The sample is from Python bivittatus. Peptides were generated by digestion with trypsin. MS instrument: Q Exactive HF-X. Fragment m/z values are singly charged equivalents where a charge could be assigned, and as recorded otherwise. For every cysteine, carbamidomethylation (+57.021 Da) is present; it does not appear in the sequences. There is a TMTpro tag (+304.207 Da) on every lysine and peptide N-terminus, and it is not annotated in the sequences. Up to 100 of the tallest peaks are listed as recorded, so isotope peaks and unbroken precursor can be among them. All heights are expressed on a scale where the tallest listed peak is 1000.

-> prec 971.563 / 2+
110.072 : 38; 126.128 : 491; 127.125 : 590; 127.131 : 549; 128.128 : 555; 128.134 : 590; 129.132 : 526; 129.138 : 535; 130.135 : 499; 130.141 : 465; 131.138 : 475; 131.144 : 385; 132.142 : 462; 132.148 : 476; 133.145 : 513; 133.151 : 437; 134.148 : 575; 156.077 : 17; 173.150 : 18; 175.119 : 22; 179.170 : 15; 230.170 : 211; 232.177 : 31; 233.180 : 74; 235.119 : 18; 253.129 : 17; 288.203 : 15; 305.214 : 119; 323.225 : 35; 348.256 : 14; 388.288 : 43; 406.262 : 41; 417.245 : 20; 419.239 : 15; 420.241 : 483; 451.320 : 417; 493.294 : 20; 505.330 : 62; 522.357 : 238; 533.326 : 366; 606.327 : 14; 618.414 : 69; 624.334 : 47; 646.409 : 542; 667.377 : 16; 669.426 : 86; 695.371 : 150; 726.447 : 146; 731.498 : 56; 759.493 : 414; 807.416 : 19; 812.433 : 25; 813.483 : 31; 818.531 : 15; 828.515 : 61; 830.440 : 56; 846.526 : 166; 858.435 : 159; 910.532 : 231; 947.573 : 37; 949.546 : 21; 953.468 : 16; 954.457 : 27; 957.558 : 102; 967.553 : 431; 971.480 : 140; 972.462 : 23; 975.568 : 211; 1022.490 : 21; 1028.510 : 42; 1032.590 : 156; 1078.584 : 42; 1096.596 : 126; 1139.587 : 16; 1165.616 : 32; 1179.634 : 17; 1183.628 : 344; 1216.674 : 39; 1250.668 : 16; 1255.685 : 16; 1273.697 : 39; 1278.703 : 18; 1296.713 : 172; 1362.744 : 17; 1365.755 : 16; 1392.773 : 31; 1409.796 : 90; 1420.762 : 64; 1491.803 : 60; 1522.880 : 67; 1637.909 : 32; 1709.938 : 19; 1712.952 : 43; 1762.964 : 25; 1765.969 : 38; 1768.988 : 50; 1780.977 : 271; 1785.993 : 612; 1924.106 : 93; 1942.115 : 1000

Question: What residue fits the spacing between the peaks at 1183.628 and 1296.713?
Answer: Subtraction gives 113.085, which matches the residue mass of leucine or isoleucine (L/I) (113.084).

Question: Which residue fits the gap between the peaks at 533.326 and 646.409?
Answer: The spacing comes out at 113.083. That corresponds to leucine or isoleucine (L/I), residue mass 113.084.

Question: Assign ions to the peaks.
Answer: {"451.320": "y1 +K", "522.357": "y2 +A", "669.426": "y3 +F", "726.447": "y4 +G", "813.483": "y5 +S", "910.532": "y6 +P", "967.553": "y7 +G", "1096.596": "y8 +E", "1183.628": "y9 +S", "1296.713": "y10 +L", "1409.796": "y11 +L", "1522.880": "y12 +I", "420.241": "b1 +D", "533.326": "b2 +I", "646.409": "b3 +L", "759.493": "b4 +L", "846.526": "b5 +S", "975.568": "b6 +E", "1032.590": "b7 +G", "1216.674": "b9 +PS", "1273.697": "b10 +G", "1420.762": "b11 +F", "1491.803": "b12 +A", "949.546": "y7-H2O", "1078.584": "y8-H2O", "1165.616": "y9-H2O", "1278.703": "y10-H2O", "1392.773": "y11-NH3", "828.515": "b5-H2O", "957.558": "b6-H2O", "1255.685": "b10-H2O", "505.330": "a2", "618.414": "a3", "731.498": "a4", "818.531": "a5", "947.573": "a6", "1942.115": "parent", "305.214": "intact tag", "126.128": "reporter ion", "127.125": "reporter ion", "127.131": "reporter ion", "128.128": "reporter ion", "128.134": "reporter ion", "129.132": "reporter ion", "129.138": "reporter ion", "130.135": "reporter ion", "130.141": "reporter ion", "131.138": "reporter ion", "131.144": "reporter ion", "132.142": "reporter ion", "132.148": "reporter ion", "133.145": "reporter ion", "133.151": "reporter ion", "134.148": "reporter ion"}

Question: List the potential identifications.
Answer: DILLSEGPSGFAK
Confidence in the match: 99%
Close rivals: none close